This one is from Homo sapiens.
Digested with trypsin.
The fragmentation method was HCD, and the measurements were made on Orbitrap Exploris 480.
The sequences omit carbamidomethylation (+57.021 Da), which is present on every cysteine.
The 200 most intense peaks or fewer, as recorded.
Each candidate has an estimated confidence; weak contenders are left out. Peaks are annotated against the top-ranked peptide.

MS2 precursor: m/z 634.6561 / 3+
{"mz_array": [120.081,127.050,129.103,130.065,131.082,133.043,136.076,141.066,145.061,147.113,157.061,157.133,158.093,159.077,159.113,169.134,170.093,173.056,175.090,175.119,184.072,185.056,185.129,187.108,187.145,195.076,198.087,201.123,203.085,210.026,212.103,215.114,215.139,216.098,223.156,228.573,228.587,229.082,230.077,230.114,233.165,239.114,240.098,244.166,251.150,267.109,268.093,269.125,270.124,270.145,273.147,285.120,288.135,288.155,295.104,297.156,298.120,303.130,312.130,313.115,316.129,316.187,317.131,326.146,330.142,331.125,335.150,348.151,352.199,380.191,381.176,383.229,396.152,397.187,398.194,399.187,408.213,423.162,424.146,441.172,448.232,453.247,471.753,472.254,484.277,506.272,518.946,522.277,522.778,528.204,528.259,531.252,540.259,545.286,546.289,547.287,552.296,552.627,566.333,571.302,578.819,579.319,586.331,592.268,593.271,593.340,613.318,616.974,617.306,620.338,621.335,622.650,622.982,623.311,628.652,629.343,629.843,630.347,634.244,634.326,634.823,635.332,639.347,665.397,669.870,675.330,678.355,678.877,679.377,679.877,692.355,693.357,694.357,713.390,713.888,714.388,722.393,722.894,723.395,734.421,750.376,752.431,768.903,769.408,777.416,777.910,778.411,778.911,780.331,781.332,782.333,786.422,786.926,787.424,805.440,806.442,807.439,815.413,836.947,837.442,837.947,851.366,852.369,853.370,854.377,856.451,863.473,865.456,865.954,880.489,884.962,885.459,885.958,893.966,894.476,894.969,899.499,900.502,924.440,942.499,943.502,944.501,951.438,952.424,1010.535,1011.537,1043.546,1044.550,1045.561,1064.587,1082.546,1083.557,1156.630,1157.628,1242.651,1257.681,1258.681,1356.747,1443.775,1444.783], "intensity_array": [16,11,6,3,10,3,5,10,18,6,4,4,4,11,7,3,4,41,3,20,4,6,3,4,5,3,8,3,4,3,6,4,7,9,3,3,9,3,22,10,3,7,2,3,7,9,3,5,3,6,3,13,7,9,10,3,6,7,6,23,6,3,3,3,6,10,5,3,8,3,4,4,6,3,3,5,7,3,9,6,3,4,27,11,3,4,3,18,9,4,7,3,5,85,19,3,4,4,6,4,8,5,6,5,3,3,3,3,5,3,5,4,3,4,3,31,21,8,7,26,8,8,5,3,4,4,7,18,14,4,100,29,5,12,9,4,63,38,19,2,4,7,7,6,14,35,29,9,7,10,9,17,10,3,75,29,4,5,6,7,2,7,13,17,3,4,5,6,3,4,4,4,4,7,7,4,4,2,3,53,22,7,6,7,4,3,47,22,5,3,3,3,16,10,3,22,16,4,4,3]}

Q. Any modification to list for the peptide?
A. Yes. Modification entry: deamidation on N1.

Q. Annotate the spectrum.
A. [(175.12, "y1 +R"), (335.15, "y2 +C"), (448.23, "y3 +L"), (545.29, "y4 +P"), (273.15, "y4^2+"), (692.36, "y5 +F"), (805.44, "y6 +L"), (942.50, "y7 +H"), (471.75, "y7^2+"), (1043.55, "y8 +T"), (522.28, "y8^2+"), (1156.63, "y9 +L"), (578.82, "y9^2+"), (1257.68, "y10 +T"), (629.34, "y10^2+"), (1356.75, "y11 +V"), (678.88, "y11^2+"), (1443.78, "y12 +S"), (722.39, "y12^2+"), (786.42, "y13^2+ +Q"), (836.95, "y14^2+ +T"), (865.46, "y15^2+ +G"), (893.97, "y16^2+ +G"), (173.06, "b2 +N(deam)G"), (230.08, "b3 +G"), (331.13, "b4 +T"), (158.09, "y1-17"), (528.26, "y4-17"), (675.33, "y5-17"), (620.34, "y10-18^2+"), (669.87, "y11-18^2+"), (713.39, "y12-18^2+"), (777.42, "y13-18^2+"), (777.91, "y13-17^2+"), (856.45, "y15-18^2+"), (884.96, "y16-18^2+"), (313.12, "b4-18"), (441.17, "b5-18"), (528.20, "b6-18"), (540.26, "b11-18^2+"), (145.06, "a2"), (303.13, "a4"), (628.65, "precursor-18^3+"), (131.08, "int GT-28"), (141.07, "int GT-18"), (159.08, "int GT"), (159.11, "int SV-28"), (187.11, "int SV"), (187.15, "int TL-28"), (198.09, "int QS-18"), (201.12, "int VT"), (212.10, "int TQ-18"), (215.14, "int TL"), (216.10, "int QS"), (223.16, "int HL-28"), (230.11, "int TQ"), (239.11, "int TH"), (251.15, "int HL"), (270.15, "int SVT-18"), (288.16, "int SVT"), (316.19, "int TLT"), (352.20, "int LTH"), (453.25, "int TLTH"), (120.08, "imm F"), (133.04, "imm C(cam)"), (472.25, "y7^2+ iso1"), (522.78, "y8^2+ iso1"), (546.29, "y4 iso1"), (547.29, "y4 iso2"), (579.32, "y9^2+ iso1"), (629.84, "y10^2+ iso1"), (630.35, "y10^2+ iso2"), (679.38, "y11^2+ iso1"), (679.88, "y11^2+ iso2"), (693.36, "y5 iso1"), (694.36, "y5 iso2"), (713.89, "y12-18^2+ iso1"), (714.39, "y12-18^2+ iso2"), (722.89, "y12^2+ iso1"), (723.40, "y12^2+ iso2"), (778.41, "y13-17^2+ iso1"), (778.91, "y13-17^2+ iso2"), (786.93, "y13^2+ iso1"), (787.42, "y13^2+ iso2"), (806.44, "y6 iso1"), (807.44, "y6 iso2"), (837.44, "y14^2+ iso1"), (837.95, "y14^2+ iso2"), (865.95, "y15^2+ iso1"), (885.46, "y16-18^2+ iso1"), (885.96, "y16-18^2+ iso2"), (894.48, "y16^2+ iso1"), (943.50, "y7 iso1"), (944.50, "y7 iso2"), (1044.55, "y8 iso1"), (1045.56, "y8 iso2"), (1157.63, "y9 iso1"), (1258.68, "y10 iso1"), (1444.78, "y12 iso1")]

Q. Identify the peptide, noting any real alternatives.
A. N(deam)GGTQSVTLTHLFPLCR
Probability correct: 99%

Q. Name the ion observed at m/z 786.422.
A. m/z 786.422 represents y13^2+, namely the last 13 residues (QSVTLTHLFPLCR), charge 2+.

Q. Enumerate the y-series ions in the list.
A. y1, y2, y3, y4, y5, y6, y7, y8, y9, y10, y11, y12, y13, y14, y15 and y16.